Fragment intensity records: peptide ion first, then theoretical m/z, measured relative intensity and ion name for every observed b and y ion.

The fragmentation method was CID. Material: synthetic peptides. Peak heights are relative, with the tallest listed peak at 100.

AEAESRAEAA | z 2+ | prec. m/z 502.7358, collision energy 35
161.092 11 y2
201.087 20 b2
259.140 2 y5²⁺
272.124 4 b3
290.135 1 y3
302.656 2 y6²⁺
322.654 1 b6²⁺
358.172 2 b7²⁺
361.172 2 y4
367.177 1 y7²⁺
401.167 5 b4
402.696 11 y8²⁺
422.693 18 b8²⁺
458.212 100 b9²⁺
467.217 19 y9²⁺
488.199 6 b5
517.273 2 y5
604.305 10 y6
644.300 7 b6
715.337 16 b7
733.348 8 y7
804.385 20 y8
844.380 31 b8
915.417 1 b9

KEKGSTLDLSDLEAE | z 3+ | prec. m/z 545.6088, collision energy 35
219.098 17 y2
222.134 1 b4²⁺
258.145 1 b2
265.650 1 b5²⁺
316.174 1 b6²⁺
348.140 2 y3
372.716 1 b7²⁺
386.240 1 b3
430.230 2 b8²⁺
443.261 1 b4
461.224 1 y4
486.772 3 b9²⁺
530.288 5 b10²⁺
530.293 5 b5
576.251 1 y5
587.801 2 b11²⁺
644.343 9 b12²⁺
663.283 2 y6
689.341 1 y13²⁺
708.864 83 b13²⁺
744.383 100 b14²⁺
744.425 100 b7
753.862 3 y14²⁺
776.367 1 y7
859.452 1 b8
891.394 1 y8
972.536 1 b9
1004.478 1 y9
1059.568 1 b10
1174.595 1 b11

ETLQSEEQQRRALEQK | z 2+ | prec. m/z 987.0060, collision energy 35
344.182 1 b3
404.214 1 y3
472.240 1 b4
514.802 3 y8²⁺
517.298 1 y4
559.272 1 b5
578.831 10 y9²⁺
588.335 4 y5
615.291 1 b10²⁺
643.352 8 y10²⁺
688.315 1 b6
707.873 3 y11²⁺
728.861 1 b12²⁺
744.436 5 y6
751.390 3 y12²⁺
785.403 9 b13²⁺
815.419 3 y13²⁺
817.357 2 b7
849.924 53 b14²⁺
900.537 8 y7
913.953 100 b15²⁺
945.416 1 b8
1028.596 1 y8
1073.475 1 b9
1156.655 5 y9
1229.576 3 b10
1285.697 1 y10
1385.677 2 b11
1414.740 1 y11
1456.714 1 b12
1501.772 1 y12
1569.798 1 b13
1698.841 1 b14

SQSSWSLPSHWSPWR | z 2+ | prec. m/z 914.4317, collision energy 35
303.130 1 b3
361.198 1 y2
390.162 1 b4
458.251 11 y3
478.230 1 y7²⁺
526.757 2 y8²⁺
545.283 15 y4
549.254 1 b10²⁺
576.241 1 b5
583.299 1 y9²⁺
642.294 1 b11²⁺
663.273 2 b6
685.810 1 b12²⁺
719.854 2 y11²⁺
731.362 16 y5
734.336 1 b13²⁺
763.370 4 y12²⁺
776.357 15 b7
806.886 7 y13²⁺
827.376 1 b14²⁺
868.421 6 y6
873.410 1 b8
955.453 5 y7
960.442 1 b9
1052.506 100 y8
1097.501 6 b10
1165.590 12 y9
1252.622 19 y10
1283.580 11 b11
1370.612 9 b12
1438.702 3 y11
1467.665 1 b13
1525.734 1 y12
1612.766 2 y13
1653.745 2 b14

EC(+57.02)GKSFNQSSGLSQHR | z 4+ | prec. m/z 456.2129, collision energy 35
147.417 1 y3³⁺
175.119 1 y1
176.428 1 y4³⁺
214.122 1 y5³⁺
238.102 1 b4²⁺
262.140 1 y7³⁺
264.138 1 y4²⁺
281.618 1 b5²⁺
290.081 1 b2
291.151 1 y8³⁺
312.178 1 y2
320.680 1 y5²⁺
333.837 3 y9³⁺
347.102 1 b3
349.191 8 y6²⁺
355.152 1 b6²⁺
371.851 5 y10³⁺
392.707 29 y7²⁺
412.174 57 b7²⁺
420.874 3 y11³⁺
436.223 60 y8²⁺
440.236 3 y3
449.885 13 y12³⁺
475.197 1 b4
476.203 1 b8²⁺
492.583 5 y13³⁺
500.252 28 y9²⁺
511.590 100 y14³⁺
527.268 5 y4
549.911 4 b15³⁺
557.273 22 y10²⁺
562.229 1 b5
563.235 1 b10²⁺
564.934 2 y15³⁺
591.746 1 b11²⁺
630.808 1 y11²⁺
640.353 1 y5
648.288 1 b12²⁺
674.324 2 y12²⁺
697.374 1 y6
709.297 1 b6
738.371 1 y13²⁺
784.406 1 y7
823.340 1 b7
824.363 1 b15²⁺
871.438 1 y8

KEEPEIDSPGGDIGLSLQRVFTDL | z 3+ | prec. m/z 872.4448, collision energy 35
247.129 1 y2
258.145 1 b2
307.145 1 b5²⁺
348.177 7 y3
363.687 1 b6²⁺
387.187 1 b3
484.240 1 b4
495.245 9 y4
496.282 3 y8²⁺
513.243 1 b9²⁺
539.798 1 y9²⁺
541.754 1 b10²⁺
570.264 1 b11²⁺
594.313 3 y5
596.340 1 y10²⁺
613.283 1 b5
624.851 2 y11²⁺
627.778 2 b12²⁺
681.393 1 y12²⁺
684.320 3 b13²⁺
712.831 2 b14²⁺
726.367 3 b6
738.906 1 y13²⁺
750.414 10 y6
767.417 1 y14²⁺
769.373 13 b15²⁺
812.889 11 b16²⁺
841.394 5 b7
844.454 5 y16²⁺
869.431 1 b17²⁺
878.473 6 y7
887.970 3 y17²⁺
928.426 5 b8
933.460 13 b18²⁺
945.484 3 y18²⁺
991.557 3 y8
1011.511 28 b19²⁺
1025.479 1 b9
1061.045 100 b20²⁺
1066.547 1 y20²⁺
1078.589 7 y9
1082.500 1 b10
1115.073 2 y21²⁺
1134.579 94 b21²⁺
1139.521 1 b11
1179.595 1 y22²⁺
1185.103 33 b22²⁺
1191.673 1 y10
1242.616 16 b23²⁺
1248.695 3 y11
1254.548 2 b12
1361.779 1 y12
1367.633 2 b13
1424.654 1 b14
1476.806 1 y13
1533.827 1 y14
1537.738 1 b15
1590.849 1 y15
1624.770 1 b16
1687.901 1 y16
1737.854 1 b17
1774.933 1 y17
1889.960 1 y18

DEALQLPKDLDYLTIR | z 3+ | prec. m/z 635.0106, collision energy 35
245.077 16 b2
251.671 1 y4²⁺
288.203 4 y2
316.114 19 b3
333.203 3 y5²⁺
389.251 22 y3
429.198 11 b4
447.258 1 y7²⁺
448.248 1 b8²⁺
502.335 21 y4
505.761 4 b9²⁺
557.257 6 b5
562.303 5 b10²⁺
568.819 2 y9²⁺
617.346 23 y10²⁺
619.817 20 b11²⁺
665.398 21 y5
670.341 14 b6
673.888 34 y11²⁺
701.348 27 b12²⁺
737.917 64 y12²⁺
757.891 21 b13²⁺
767.393 1 b7
780.425 17 y6
794.459 38 y13²⁺
808.414 9 b14²⁺
829.977 100 y14²⁺
864.956 1 b15²⁺
893.509 1 y7
894.499 1 y15²⁺
895.488 1 b8
1008.536 1 y8
1010.515 4 b9
1123.599 1 b10
1233.684 1 y10
1238.626 3 b11
1346.768 1 y11
1401.690 1 b12
1514.774 1 b13

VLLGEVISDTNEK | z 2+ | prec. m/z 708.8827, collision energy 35
213.160 6 b2
276.155 1 y2
326.244 6 b3
383.265 2 b4
390.198 8 y3
403.698 1 y7²⁺
453.232 1 y8²⁺
491.246 12 y4
512.308 25 b5
517.754 1 y9²⁺
546.264 1 y10²⁺
602.806 65 y11²⁺
606.273 35 y5
611.376 56 b6
659.348 6 y12²⁺
693.305 100 y6
724.460 33 b7
806.389 87 y7
811.492 15 b8
905.457 49 y8
926.519 7 b9
1027.567 9 b10
1034.500 12 y9
1091.521 51 y10
1141.610 3 b11
1204.606 35 y11
1270.652 6 b12
1317.690 1 y12

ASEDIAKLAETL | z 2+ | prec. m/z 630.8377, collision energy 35
233.150 21 y2
288.119 2 b3
337.708 1 y6²⁺
358.185 1 b7²⁺
362.192 19 y3
373.226 3 y7²⁺
403.146 10 b4
433.229 6 y4
487.282 1 y9²⁺
514.767 7 b10²⁺
516.230 32 b5
546.313 14 y5
551.803 100 y10²⁺
565.290 71 b11²⁺
587.267 27 b6
595.319 6 y11²⁺
674.408 33 y6
715.362 13 b7
745.445 61 y7
828.446 17 b8
858.529 8 y8
899.483 68 b9
973.556 9 y9
1028.526 56 b10
1102.599 3 y10
1129.573 7 b11

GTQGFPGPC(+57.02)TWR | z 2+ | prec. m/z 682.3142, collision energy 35
287.135 1 b3
344.156 1 b4
361.198 1 y2
388.679 1 y6²⁺
437.205 3 y7²⁺
462.246 1 y3
491.225 22 b5
510.740 1 y8²⁺
539.250 1 y9²⁺
588.278 1 b6
603.280 5 y10²⁺
622.277 1 y4
645.299 1 b7
653.803 3 y11²⁺
719.329 3 y5
776.351 3 y6
873.404 100 y7
902.383 1 b9
1003.430 1 b10
1020.472 3 y8
1077.493 6 y9
1189.510 1 b11
1205.552 1 y10